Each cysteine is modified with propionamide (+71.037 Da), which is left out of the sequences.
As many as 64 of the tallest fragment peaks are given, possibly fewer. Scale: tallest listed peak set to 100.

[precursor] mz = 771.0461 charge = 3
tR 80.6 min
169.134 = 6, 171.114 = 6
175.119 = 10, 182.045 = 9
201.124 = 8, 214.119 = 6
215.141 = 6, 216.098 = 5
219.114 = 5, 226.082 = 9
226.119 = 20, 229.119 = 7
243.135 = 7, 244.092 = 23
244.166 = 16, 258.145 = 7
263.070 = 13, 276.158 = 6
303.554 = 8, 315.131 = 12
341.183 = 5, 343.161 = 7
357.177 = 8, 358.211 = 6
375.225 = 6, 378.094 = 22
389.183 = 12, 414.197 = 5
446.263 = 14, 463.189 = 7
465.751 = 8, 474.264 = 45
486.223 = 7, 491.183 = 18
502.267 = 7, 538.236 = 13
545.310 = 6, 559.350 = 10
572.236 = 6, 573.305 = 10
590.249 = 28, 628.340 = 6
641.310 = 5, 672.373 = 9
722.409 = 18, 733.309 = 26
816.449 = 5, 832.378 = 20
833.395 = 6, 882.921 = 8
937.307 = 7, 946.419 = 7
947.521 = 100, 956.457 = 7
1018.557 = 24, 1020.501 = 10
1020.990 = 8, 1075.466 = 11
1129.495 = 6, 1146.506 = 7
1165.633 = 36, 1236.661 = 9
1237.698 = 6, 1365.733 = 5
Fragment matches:
y2 +EK 276.158
y3 +V 375.225
y4 +A 446.263
y5 +L 559.350
y6 +Y 722.409
y8 +PQ 947.521
y8++ 474.264
y9 +A 1018.557
y10 +F 1165.633
y11 +A 1236.661
b2 +DM(+15.99) 263.070
b3 +D 378.094
b4 +L 491.183
b5 +V 590.249
b6 +E(+14.02) 733.309
b7 +V 832.378
b8 +N 946.419
b9 +E 1075.466
b10 +A 1146.506
y2-H2O 258.145
y8-NH3++ 465.751
b5-H2O 572.236
a4 463.189
internal-AV 171.114
internal-DL-CO 201.124
internal-VN 214.119
internal-VE(+14.02)-CO 215.141
internal-NE-CO 216.098
internal-AF 219.114
internal-NE-H2O 226.082
internal-PQ 226.119
internal-DL 229.119
internal-VE(+14.02) 243.135
internal-NE 244.092
internal-NEA 315.131
internal-VNE 343.161
internal-E(+14.02)VN 357.177
internal-PQY 389.183
internal-VNEA 414.197
internal-E(+14.02)VNE 486.223
internal-PQYL 502.267
internal-PQYLA 573.305
internal-PQYLAV 672.373
First choice: DM(+15.99)DLVE(+14.02)VNEAFAPQYLAVEK
Confidence: 0.90
Molecular formula: C103H159N23O35S
Calculated mass: 2310.1090 Da
Intensity explained: 80%
Backbone bonds with an ion: 16 of 19
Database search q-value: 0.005
From protein: 3-ketoacyl-CoA thiolase, mitochondrial (ACAA2, Q3T0R7)
Protein positions: 313-332
Organism: Bos taurus

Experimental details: In terms of species, the sample is from Bos taurus. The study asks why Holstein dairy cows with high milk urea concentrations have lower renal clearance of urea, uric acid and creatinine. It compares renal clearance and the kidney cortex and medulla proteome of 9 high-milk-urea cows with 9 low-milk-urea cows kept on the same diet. Experimental condition: strain: German Holstein; material: kidney cortex and medulla; medium: total mixed ration, 15% crude protein. The digesting enzyme was trypsin. Analysis was carried out on Q Exactive HF.